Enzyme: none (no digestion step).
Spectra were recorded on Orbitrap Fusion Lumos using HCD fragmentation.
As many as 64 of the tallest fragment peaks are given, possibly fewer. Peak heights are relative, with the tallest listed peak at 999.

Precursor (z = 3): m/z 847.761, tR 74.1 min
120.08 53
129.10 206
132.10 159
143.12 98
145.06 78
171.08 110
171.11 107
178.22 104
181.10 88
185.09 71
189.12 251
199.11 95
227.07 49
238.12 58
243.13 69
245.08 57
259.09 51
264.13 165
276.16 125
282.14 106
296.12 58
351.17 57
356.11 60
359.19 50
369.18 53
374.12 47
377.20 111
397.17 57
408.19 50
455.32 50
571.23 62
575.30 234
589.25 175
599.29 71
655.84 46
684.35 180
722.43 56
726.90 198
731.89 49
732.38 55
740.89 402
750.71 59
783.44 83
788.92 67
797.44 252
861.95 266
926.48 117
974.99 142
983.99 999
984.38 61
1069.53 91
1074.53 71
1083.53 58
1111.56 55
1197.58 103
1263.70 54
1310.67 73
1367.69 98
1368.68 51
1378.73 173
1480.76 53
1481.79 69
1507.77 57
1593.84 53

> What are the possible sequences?
[+42.0106]-SDSKEPRVQQLGLLEEDPTTSGI
Confidence in the match: firm, 99%
Could also be: nothing close

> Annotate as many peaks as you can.
132.10 (y1) | 189.12 (y2) | 276.16 (y3) | 377.20 (y4) | 575.30 (y6) | 245.08 (b2) | 589.25 (b5) | 1069.53 (b9) | 1197.58 (b10) | 599.29 (b10 2+) | 1310.67 (b11) | 655.84 (b11 2+) | 1367.69 (b12) | 684.35 (b12 2+) | 1480.76 (b13) | 740.89 (b13 2+) | 797.44 (b14 2+) | 861.95 (b15 2+) | 926.48 (b16 2+) | 983.99 (b17 2+) | 171.11 (y2-H2O) | 359.19 (y4-H2O) | 227.07 (b2-H2O) | 571.23 (b5-H2O) | 731.89 (b13-H2O 2+) | 732.38 (b13-NH3 2+) | 788.92 (b14-NH3 2+) | 974.99 (b17-H2O 2+) | 1074.53 (b19-NH3 2+) | 145.06 (int SG) | 181.10 (int PT-H2O) | 199.11 (int PT) | 243.13 (int LE) | 259.09 (int EE) | 356.11 (int EED-H2O) | 374.12 (int EED) | 722.43 (int PRVQQL)